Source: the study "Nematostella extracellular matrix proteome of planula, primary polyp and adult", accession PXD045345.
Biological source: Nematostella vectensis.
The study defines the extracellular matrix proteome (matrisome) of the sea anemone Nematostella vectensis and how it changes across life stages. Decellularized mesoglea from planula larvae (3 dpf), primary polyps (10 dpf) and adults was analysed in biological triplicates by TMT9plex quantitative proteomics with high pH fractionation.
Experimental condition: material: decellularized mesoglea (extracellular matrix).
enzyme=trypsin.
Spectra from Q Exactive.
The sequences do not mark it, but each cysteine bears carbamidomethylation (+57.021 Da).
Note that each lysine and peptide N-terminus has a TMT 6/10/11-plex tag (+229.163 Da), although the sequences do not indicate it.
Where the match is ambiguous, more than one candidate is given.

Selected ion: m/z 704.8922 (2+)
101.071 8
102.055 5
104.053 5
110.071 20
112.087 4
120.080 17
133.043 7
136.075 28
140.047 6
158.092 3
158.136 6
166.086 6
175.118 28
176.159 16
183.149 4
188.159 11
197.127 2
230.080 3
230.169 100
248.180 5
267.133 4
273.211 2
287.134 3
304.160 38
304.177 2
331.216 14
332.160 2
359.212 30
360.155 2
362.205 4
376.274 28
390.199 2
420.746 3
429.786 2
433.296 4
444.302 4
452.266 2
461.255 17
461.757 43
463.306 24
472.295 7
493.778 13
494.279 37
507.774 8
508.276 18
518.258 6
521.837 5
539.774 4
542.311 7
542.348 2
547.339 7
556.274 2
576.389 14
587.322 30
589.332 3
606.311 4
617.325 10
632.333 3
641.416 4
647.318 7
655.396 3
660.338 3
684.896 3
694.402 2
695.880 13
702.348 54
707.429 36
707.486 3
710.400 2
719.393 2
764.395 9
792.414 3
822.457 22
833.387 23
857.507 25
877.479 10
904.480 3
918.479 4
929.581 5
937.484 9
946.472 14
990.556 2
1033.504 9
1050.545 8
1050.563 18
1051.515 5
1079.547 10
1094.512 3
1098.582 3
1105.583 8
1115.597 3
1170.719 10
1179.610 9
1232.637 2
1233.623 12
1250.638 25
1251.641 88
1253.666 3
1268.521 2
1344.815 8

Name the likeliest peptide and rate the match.
ELDDMLSK
Estimated confidence: 0.99

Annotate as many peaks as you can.
- Imm-E, 102.055
- Imm-M, 104.053
- cleaved tag, 230.169
- a1, 331.216
- b1, 359.212
- internal DML, 360.155
- y1, 376.274
- a2, 444.302
- y2, 463.306
- b2, 472.295
- y3, 576.389
- b3, 587.322
- p-18^2, 695.880
- b4, 702.348
- y4, 707.429
- y5, 822.457
- b5, 833.387
- a6, 918.479
- y6, 937.484
- b6, 946.472
- b7, 1033.504
- y7, 1050.563

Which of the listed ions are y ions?
y1, y2, y3, y4, y5, y6 and y7.

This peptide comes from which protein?
Prosaposin (NEMVEDRAFT_v1g248018, A7SXX5), residues 251 to 258.

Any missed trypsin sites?
It has none.

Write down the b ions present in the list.
b1, b2, b3, b4, b5, b6 and b7.